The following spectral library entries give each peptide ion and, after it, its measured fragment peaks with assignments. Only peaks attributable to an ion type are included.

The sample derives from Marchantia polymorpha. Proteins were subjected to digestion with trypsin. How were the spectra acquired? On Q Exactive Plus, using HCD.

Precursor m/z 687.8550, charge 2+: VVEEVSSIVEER
```
[102.055, 0.10] (immonium E)
[171.149, 0.85] (a2)
[175.119, 0.22] (y1)
[199.144, 0.48] (b2)
[304.160, 0.13] (y2)
[328.187, 0.16] (b3)
[358.161, 0.18] (int VEE)
[429.235, 0.08] (a4)
[433.203, 0.09] (y3)
[457.227, 0.23] (b4)
[532.271, 0.19] (y4)
[645.356, 0.11] (y5)
[732.388, 0.26] (y6)
[819.417, 1.00] (y7)
[918.485, 0.39] (y8)
[1047.532, 0.32] (y9)
[1158.561, 0.12] (y10-H2O)
[1176.569, 0.66] (y10)
```
Posterior probability: 90%

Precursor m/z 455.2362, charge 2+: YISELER
```
[112.087, 0.02] (immonium R-NH3)
[136.075, 0.99] (immonium Y)
[158.092, 0.03] (y1-NH3)
[173.128, 0.04] (int IS-CO)
[175.119, 0.14] (y1)
[189.087, 0.03] (int SE-CO)
[201.123, 0.03] (int IS)
[217.081, 0.04] (int SE)
[249.159, 1.00] (a2)
[277.154, 0.24] (b2)
[287.135, 0.02] (y2-NH3)
[304.160, 0.02] (y2)
[400.219, 0.02] (y3-NH3)
[417.245, 0.08] (y3)
[546.285, 0.03] (y4)
[615.314, 0.02] (y5-H2O)
[616.298, 0.03] (y5-NH3)
[633.320, 0.95] (y5)
[746.405, 0.11] (y6)
```
Posterior probability: 99%

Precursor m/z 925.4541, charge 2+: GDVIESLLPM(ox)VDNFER
```
[120.080, 0.04] (immonium F)
[175.118, 0.06] (y1)
[185.164, 0.03] (int VI-CO)
[201.122, 0.03] (int SL)
[213.158, 0.03] (int VI)
[243.132, 0.06] (int IE)
[244.128, 0.04] (a3)
[272.122, 0.22] (b3)
[312.153, 0.04] (int IES-H2O)
[330.165, 0.03] (int IES)
[357.211, 0.04] (a4)
[385.205, 0.08] (b4)
[443.247, 0.02] (int IESL)
[486.253, 0.03] (a5)
[512.229, 0.05] (y8²⁺)
[514.247, 0.04] (b5)
[565.270, 0.08] (y4)
[568.771, 0.02] (y9²⁺)
[583.264, 0.05] (b6-H2O)
[601.279, 0.07] (b6)
[680.294, 0.03] (y5)
[696.354, 0.11] (b7-H2O)
[714.365, 0.13] (b7)
[779.361, 0.03] (y6)
[809.431, 0.04] (b8-H2O)
[827.442, 0.04] (b8)
[959.452, 0.58] (y8-CH4SO)
[1023.450, 1.00] (y8)
[1072.539, 0.15] (y9-CH4SO)
[1136.534, 0.25] (y9)
[1185.614, 0.04] (y10-CH4SO)
[1249.612, 0.08] (y10)
[1272.645, 0.06] (y11-CH4SO)
[1336.645, 0.12] (y11)
[1401.697, 0.05] (y12-CH4SO)
[1465.683, 0.11] (y12)
```
Posterior probability: 99%